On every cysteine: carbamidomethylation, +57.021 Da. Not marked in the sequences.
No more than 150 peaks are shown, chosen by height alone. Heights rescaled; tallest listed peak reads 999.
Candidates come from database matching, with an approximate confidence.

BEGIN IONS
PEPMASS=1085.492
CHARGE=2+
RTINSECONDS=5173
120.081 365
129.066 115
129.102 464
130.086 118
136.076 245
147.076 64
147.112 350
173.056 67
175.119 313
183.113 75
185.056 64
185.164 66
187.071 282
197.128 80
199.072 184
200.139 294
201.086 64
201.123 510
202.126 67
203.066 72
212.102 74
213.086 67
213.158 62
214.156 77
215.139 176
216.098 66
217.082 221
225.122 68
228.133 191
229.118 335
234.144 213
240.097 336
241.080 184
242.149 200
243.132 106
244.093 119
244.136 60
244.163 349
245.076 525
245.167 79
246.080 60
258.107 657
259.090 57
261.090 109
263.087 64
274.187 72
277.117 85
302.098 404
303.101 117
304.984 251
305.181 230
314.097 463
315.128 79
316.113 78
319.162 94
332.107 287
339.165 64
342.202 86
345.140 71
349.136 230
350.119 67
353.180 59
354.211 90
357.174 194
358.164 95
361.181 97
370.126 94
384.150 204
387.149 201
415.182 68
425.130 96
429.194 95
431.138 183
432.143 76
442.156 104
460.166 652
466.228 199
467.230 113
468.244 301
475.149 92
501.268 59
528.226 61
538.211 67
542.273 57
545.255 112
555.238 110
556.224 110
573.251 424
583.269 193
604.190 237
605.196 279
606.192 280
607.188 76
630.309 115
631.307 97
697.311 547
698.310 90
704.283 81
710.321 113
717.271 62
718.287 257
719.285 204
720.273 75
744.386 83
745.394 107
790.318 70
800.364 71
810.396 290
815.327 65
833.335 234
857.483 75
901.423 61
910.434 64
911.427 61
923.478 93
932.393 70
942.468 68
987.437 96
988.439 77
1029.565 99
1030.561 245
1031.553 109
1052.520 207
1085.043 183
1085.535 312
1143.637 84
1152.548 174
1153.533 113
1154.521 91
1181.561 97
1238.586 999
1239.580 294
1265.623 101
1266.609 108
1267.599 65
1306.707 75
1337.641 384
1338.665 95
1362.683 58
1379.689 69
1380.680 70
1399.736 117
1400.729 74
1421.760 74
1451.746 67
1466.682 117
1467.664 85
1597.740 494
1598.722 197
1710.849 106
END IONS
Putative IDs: {"N[Deamidated]SEQIMEVGEELINDYASK": "firm"}
Mods: deamidation on N1 | Calculated monoisotopic mass: 2168.9783 Da
Labelled peaks: 147.112 is y1, 234.144 is y2, 305.181 is y3, 468.244 is y4, 583.269 is y5, 697.311 is y6, 810.396 is y7, 923.478 is y8, 1052.520 is y9, 1181.561 is y10, 1238.586 is y11, 1337.641 is y12, 1466.682 is y13, 1597.740 is y14, 203.066 is b2, 332.107 is b3, 460.166 is b4, 573.251 is b5, 704.283 is b6, 833.335 is b7, 932.393 is b8, 129.102 is y1-H2O, 130.086 is y1-NH3, 185.056 is b2-H2O, 314.097 is b3-H2O, 442.156 is b4-H2O, 555.238 is b5-H2O, 556.224 is b5-NH3, 815.327 is b7-H2O, 545.255 is a5, 316.113 is int GEE, 345.140 is int SEQ, 415.182 is int EVGE, 429.194 is int GEEL, 136.076 is imm Y, 698.310 is y6 iso1, 1239.580 is y11 iso1

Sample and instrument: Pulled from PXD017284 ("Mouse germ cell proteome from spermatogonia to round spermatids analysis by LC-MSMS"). The sample is from Mus musculus. Sample details: material: male germ cells; fraction: fraction 1. Proteolysis: trypsin. The peptide ions were fragmented by HCD; the mass spectrometer was Q Exactive HF.